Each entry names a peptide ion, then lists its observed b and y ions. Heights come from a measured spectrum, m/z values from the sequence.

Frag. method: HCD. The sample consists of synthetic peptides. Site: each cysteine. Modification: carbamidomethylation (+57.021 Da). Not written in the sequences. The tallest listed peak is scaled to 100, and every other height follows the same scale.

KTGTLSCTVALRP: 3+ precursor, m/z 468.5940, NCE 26
(116.071 60) "y1"
(272.172 6) "y2"
(385.256 17) "y3"
(388.219 8) "b4"
(456.293 100) "y4"
(501.303 10) "b5"
(555.361 33) "y5"
(588.335 9) "b6"
(644.856 17) "b12²⁺"
(656.409 23) "y6"
(748.366 7) "b7"
(816.440 3) "y7"
(849.413 14) "b8"

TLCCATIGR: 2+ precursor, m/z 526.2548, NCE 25
(175.119 3) "y1"
(215.139 29) "b2"
(232.140 11) "y2"
(345.224 5) "y3"
(375.170 7) "b3"
(419.189 85) "y7²⁺"
(446.272 13) "y4"
(475.731 8) "y8²⁺"
(517.309 17) "y5"
(535.200 1) "b4"
(606.237 2) "b5"
(677.340 41) "y6"
(707.285 1) "b6"
(837.371 100) "y7"
(950.455 1) "y8"

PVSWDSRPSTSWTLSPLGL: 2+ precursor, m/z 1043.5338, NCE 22
(189.123 1) "y2"
(197.128 6) "b2"
(284.160 5) "b3"
(302.207 2) "y3"
(399.260 100) "y4"
(470.240 2) "b4"
(486.292 36) "y5"
(557.270 1) "b10²⁺"
(585.267 11) "b5"
(599.376 3) "y6"
(672.299 1) "b6"
(693.826 1) "b12²⁺"
(700.424 4) "y7"
(744.349 5) "b13²⁺"
(800.891 6) "b14²⁺"
(828.400 16) "b7"
(844.407 16) "b15²⁺"
(886.503 2) "y8"
(892.934 7) "b16²⁺"
(901.957 1) "y16²⁺"
(925.453 1) "b8"
(945.473 2) "y17²⁺"
(949.476 14) "b17²⁺"
(973.535 1) "y9"
(977.987 10) "b18²⁺"
(995.007 1) "y18²⁺"
(1012.485 2) "b9"
(1074.583 1) "y10"
(1113.532 3) "b10"
(1161.615 1) "y11"
(1200.564 3) "b11"
(1258.668 7) "y12"
(1386.644 6) "b12"
(1414.769 1) "y13"
(1487.691 5) "b13"
(1501.801 6) "y14"
(1600.775 18) "b14"
(1616.828 2) "y15"
(1687.807 38) "b15"
(1802.907 1) "y16"
(1889.939 2) "y17"

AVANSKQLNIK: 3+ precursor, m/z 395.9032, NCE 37
(147.113 100) "y1"
(171.113 76) "b2"
(242.150 25) "b3"
(260.197 43) "y2"
(356.193 33) "b4"
(372.242 14) "y6²⁺"
(374.240 49) "y3"
(415.758 27) "y7²⁺"
(472.780 13) "y8²⁺"
(487.324 54) "y4"
(508.298 14) "y9²⁺"
(571.320 18) "b6"
(615.382 57) "y5"
(743.477 26) "y6"
(830.509 34) "y7"
(944.552 6) "y8"

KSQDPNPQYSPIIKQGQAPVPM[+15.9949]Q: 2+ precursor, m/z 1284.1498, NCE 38
(147.076 8) "y1"
(216.134 2) "b2"
(294.112 24) "y2"
(344.193 5) "b3"
(391.165 100) "y3"
(459.220 28) "b4"
(490.233 2) "y4"
(556.273 3) "b5"
(587.286 5) "y5"
(670.315 15) "b6"
(895.427 3) "b8"
(1058.490 3) "b9"
(1145.522 4) "b10"
(1355.659 2) "b12"
(1468.743 2) "b13"

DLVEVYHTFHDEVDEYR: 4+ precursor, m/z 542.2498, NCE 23
(175.119 1) "y1"
(229.118 21) "b2"
(328.187 3) "b3"
(338.182 3) "y2"
(457.229 1) "b4"
(467.225 1) "y3"
(483.213 1) "y11³⁺"
(531.728 1) "y8²⁺"
(537.567 2) "y12³⁺"
(570.590 6) "y13³⁺"
(582.252 2) "y4"
(605.262 1) "y9²⁺"
(613.604 26) "y14³⁺"
(621.301 1) "b10²⁺"
(646.627 100) "y15³⁺"
(655.786 3) "y10²⁺"
(678.815 1) "b11²⁺"
(681.320 1) "y5"
(684.322 1) "y16³⁺"
(724.315 3) "y11²⁺"
(805.847 6) "y12²⁺"
(810.363 1) "y6"
(855.381 7) "y13²⁺"
(919.903 2) "y14²⁺"
(925.390 2) "y7"

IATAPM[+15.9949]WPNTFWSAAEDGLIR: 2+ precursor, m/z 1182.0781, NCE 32
(175.119 13) "y1"
(185.128 13) "b2"
(286.176 18) "b3"
(288.203 5) "y2"
(357.213 4) "b4"
(401.287 1) "y3"
(454.266 2) "b5"
(458.309 51) "y4"
(573.336 12) "y5"
(601.301 6) "b6"
(702.378 9) "y6"
(773.415 13) "y7"
(787.381 7) "b7"
(788.891 10) "y14²⁺"
(844.452 11) "y8"
(881.931 18) "y15²⁺"
(884.433 1) "b8"
(931.484 31) "y9"
(955.449 2) "y16²⁺"
(998.476 1) "b9"
(1003.975 40) "y17²⁺"
(1039.494 5) "y18²⁺"
(1099.524 1) "b10"
(1117.564 29) "y10"
(1246.593 1) "b11"
(1264.632 17) "y11"
(1365.680 8) "y12"
(1479.723 8) "y13"
(1576.775 100) "y14"
(1762.855 14) "y15"
(1909.890 1) "y16"

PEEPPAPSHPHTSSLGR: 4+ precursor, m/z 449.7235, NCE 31
(175.119 7) "y1"
(227.103 28) "b2"
(232.140 4) "y2"
(345.224 4) "y3"
(356.145 25) "b3"
(379.201 4) "y7²⁺"
(392.535 15) "y11³⁺"
(427.728 21) "y8²⁺"
(432.257 7) "y4"
(448.565 3) "y13³⁺"
(453.198 100) "b4"
(480.916 12) "y14³⁺"
(496.257 9) "y9²⁺"
(519.289 13) "y5"
(539.773 12) "y10²⁺"
(550.251 3) "b5"
(588.299 80) "y11²⁺"
(620.336 12) "y6"
(621.288 22) "b6"
(623.818 10) "y12²⁺"
(672.344 10) "y13²⁺"
(757.395 9) "y7"
(854.448 53) "y8"

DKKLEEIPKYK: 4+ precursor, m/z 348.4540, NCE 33
(147.113 99) "y1"
(244.129 15) "b2"
(268.166 52) "y4²⁺"
(307.679 6) "b5²⁺"
(310.176 100) "y2"
(324.708 4) "y5²⁺"
(340.531 4) "y8³⁺"
(372.200 16) "b6²⁺"
(383.229 9) "y9³⁺"
(415.568 5) "b10³⁺"
(438.271 24) "y3"
(477.269 4) "b8²⁺"
(485.308 3) "b4"
(535.324 88) "y4"
(574.340 3) "y9²⁺"
(614.351 8) "b5"
(648.408 6) "y5"
(743.393 20) "b6"
(856.477 6) "b7"

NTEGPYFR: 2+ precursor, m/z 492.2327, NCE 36
(175.119 24) "y1"
(216.098 16) "b2"
(291.655 11) "y4²⁺"
(320.166 1) "y5²⁺"
(322.187 17) "y2"
(345.140 1) "b3"
(485.251 14) "y3"
(582.303 34) "y4"
(639.325 100) "y5"
(768.367 47) "y6"
(869.415 4) "y7"

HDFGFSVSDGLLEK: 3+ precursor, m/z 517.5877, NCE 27
(147.113 6) "y1"
(253.093 7) "b2"
(276.155 5) "y2"
(346.145 6) "b6²⁺"
(381.206 7) "y7²⁺"
(389.239 9) "y3"
(400.162 3) "b3"
(439.196 3) "b8²⁺"
(457.183 16) "b4"
(559.345 22) "y5"
(604.251 23) "b5"
(674.372 21) "y6"
(691.283 49) "b6"
(761.404 100) "y7"
(790.352 6) "b7"
(860.472 11) "y8"
(947.504 4) "y9"
(1162.516 3) "b11"

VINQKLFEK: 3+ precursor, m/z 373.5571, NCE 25
(147.113 13) "y1"
(213.160 9) "b2"
(268.658 1) "y4²⁺"
(276.155 6) "y2"
(332.705 1) "y5²⁺"
(396.734 5) "y6²⁺"
(423.224 13) "y3"
(453.756 100) "y7²⁺"
(455.261 1) "b4"
(510.298 88) "y8²⁺"
(536.308 15) "y4"
(664.403 22) "y5"
(792.461 11) "y6"
(906.504 9) "y7"

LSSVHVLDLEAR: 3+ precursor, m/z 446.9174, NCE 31
(175.119 17) "y1"
(201.123 28) "b2"
(246.156 35) "y2"
(375.199 10) "y3"
(476.764 85) "y8²⁺"
(488.283 20) "y4"
(526.298 13) "y9²⁺"
(569.814 21) "y10²⁺"
(603.310 30) "y5"
(613.330 100) "y11²⁺"
(716.394 70) "y6"
(815.462 45) "y7"
(952.521 11) "y8"

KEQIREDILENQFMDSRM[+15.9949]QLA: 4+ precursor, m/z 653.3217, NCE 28
(203.139 14) "y2"
(450.233 12) "b7²⁺"
(506.775 38) "b8²⁺"
(563.317 63) "b9²⁺"
(627.838 69) "b10²⁺"
(684.859 49) "b11²⁺"
(721.366 15) "y6"
(748.889 100) "b12²⁺"
(760.696 11) "b18³⁺"
(803.383 20) "b19³⁺"
(822.423 21) "b13²⁺"
(836.393 36) "y7"
(967.434 32) "y8"
(1012.542 9) "b8"